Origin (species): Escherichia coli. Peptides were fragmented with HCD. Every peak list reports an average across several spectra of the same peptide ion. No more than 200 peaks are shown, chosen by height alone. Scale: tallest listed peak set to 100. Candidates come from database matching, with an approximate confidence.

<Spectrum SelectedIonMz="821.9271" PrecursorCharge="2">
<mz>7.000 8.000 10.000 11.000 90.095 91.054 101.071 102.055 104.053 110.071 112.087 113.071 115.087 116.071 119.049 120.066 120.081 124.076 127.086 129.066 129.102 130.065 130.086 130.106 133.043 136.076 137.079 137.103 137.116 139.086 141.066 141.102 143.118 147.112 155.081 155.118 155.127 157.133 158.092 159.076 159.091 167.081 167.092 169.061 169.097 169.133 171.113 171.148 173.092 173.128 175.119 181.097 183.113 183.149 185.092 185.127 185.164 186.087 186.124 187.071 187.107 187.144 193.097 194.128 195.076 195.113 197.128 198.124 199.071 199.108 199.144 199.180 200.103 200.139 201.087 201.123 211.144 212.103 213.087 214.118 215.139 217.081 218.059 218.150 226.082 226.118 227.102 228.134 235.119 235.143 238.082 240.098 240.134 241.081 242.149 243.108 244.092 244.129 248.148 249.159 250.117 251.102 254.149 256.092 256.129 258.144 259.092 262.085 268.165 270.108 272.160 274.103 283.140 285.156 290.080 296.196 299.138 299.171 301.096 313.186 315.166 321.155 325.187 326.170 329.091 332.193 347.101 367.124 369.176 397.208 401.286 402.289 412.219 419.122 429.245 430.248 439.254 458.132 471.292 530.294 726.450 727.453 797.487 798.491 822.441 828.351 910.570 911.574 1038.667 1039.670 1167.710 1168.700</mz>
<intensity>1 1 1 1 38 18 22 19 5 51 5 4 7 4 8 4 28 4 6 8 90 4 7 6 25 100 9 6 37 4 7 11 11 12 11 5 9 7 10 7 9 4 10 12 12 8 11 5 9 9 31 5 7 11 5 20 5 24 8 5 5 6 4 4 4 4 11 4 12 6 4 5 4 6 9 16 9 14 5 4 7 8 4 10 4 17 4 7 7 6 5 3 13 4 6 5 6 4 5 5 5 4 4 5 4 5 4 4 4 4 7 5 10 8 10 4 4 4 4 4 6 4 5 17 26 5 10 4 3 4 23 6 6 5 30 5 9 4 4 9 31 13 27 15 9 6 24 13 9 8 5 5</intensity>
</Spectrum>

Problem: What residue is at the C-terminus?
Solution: Arginine, R.

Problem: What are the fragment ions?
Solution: y1 +R = 175.119, y3 +LI = 401.286, y6 +PLD = 726.450, y7 +A = 797.487, y8 +L = 910.570, y9 +K = 1038.667, y10 +E = 1167.710, b2 +EG = 187.071, b3 +C(+57.02) = 347.101, y1-NH3 = 158.092, b2-H2O = 169.061, b3-H2O = 329.091, b4-H2O = 458.132, b7-H2O = 828.351, a1 = 102.055, a2 = 159.076, imm R-NH3 = 112.087, imm C(cam) = 133.043, y3 13C = 402.289, y6 13C = 727.453, y7 13C = 798.491, y8 13C = 911.574, y9 13C = 1039.670, y10 13C = 1168.700

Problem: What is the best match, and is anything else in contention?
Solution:
* EGC(+57.02)EEKLAPLDLIR, very high, 99%

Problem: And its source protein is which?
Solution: Putative selenoprotein YdfZ (ydfZ, P64463), residues 50 to 63.

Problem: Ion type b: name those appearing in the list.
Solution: b2 and b3.

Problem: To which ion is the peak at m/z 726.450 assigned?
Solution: You are looking at y6 at m/z 726.450, which corresponds to the last 6 residues (PLDLIR), charge 1+.